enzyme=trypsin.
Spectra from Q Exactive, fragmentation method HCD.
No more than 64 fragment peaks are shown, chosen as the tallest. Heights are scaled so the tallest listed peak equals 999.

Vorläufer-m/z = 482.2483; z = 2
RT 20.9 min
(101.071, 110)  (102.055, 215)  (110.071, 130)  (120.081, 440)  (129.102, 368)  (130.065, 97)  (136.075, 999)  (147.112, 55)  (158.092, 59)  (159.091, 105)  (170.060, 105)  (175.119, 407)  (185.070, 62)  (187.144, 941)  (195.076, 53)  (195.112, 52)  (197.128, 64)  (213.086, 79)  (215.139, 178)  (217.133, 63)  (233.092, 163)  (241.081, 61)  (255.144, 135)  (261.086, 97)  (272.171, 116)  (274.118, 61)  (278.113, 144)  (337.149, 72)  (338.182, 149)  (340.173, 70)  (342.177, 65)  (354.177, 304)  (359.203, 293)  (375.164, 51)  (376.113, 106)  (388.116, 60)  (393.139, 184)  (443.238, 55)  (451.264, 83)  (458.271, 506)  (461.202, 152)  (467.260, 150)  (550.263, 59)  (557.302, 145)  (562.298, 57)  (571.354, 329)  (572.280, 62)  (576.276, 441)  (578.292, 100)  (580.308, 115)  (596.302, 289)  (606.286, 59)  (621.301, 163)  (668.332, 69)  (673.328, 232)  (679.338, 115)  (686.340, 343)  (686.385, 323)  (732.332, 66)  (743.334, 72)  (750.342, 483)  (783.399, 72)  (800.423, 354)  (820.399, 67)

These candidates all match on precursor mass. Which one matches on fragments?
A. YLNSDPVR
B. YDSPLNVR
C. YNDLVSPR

Option C.

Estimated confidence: 99%
Peak annotations: 175.12: y1 | 272.17: y2 | 359.20: y3 | 458.27: y4 | 571.35: y5 | 686.39: y6 | 800.42: y7 | 278.11: b2 | 393.14: b3 | 158.09: y1-NH3 | 255.14: y2-NH3 | 342.18: y3-NH3 | 783.40: y7-NH3 | 261.09: b2-NH3 | 376.11: b3-NH3 | 136.08: Y immonium